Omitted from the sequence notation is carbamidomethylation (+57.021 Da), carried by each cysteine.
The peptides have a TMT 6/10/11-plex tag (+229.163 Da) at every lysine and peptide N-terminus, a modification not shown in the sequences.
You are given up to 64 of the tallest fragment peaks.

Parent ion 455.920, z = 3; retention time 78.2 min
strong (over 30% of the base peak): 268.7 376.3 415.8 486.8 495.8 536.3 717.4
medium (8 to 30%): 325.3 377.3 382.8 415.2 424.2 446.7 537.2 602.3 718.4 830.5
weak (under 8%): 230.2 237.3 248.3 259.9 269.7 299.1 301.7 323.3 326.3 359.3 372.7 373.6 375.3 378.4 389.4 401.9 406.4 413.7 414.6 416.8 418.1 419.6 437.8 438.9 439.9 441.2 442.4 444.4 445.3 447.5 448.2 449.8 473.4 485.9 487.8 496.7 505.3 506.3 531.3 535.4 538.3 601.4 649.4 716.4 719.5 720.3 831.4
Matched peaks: 268.7 (y2^2); 325.3 (y3^2); 376.3 (y1); 377.3 (y1 13C); 382.8 (y4^2); 415.8 (b6^2); 486.8 (b7-18^2); 495.8 (b7^2); 531.3 (b3); 536.3 (y2); 537.2 (y2 13C); 602.3 (b4); 649.4 (y3); 717.4 (b5); 718.4 (b5 13C); 830.5 (b6); 831.4 (b6 13C)
Plausible peptides:
1) TEAADLCK | high, 99%
Elemental formula: C52[13C]8H102N12[15N]2O19S | Share of listed intensity explained: 75% | Bonds covered: 5 of 7 | Protein match: CD44 antigen (CD44, P16070) | Position in protein: 47-54 | Species: Homo sapiens | Neutral mass: 1364.738 Da

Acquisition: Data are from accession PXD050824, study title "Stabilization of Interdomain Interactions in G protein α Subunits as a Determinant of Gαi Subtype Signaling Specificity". Sample from Homo sapiens. Proximity-labeling proteomics compared the interaction partners of the closely related G protein subunits Gαi1 and Gαi2 to explain why Gαi1 engages targets such as PDZ-RhoGEF more strongly. Labeled proteins were digested on bead, multiplexed with TMT 11-plex and fractionated, so each run mixes all conditions. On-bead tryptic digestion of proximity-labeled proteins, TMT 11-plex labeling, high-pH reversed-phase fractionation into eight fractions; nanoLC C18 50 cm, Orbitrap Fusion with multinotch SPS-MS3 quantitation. Peptides were generated by digestion with trypsin. The spectra come from Orbitrap Fusion, and fragmentation was by CID. Fragment masses are of low resolution, good to about 0.5 m/z.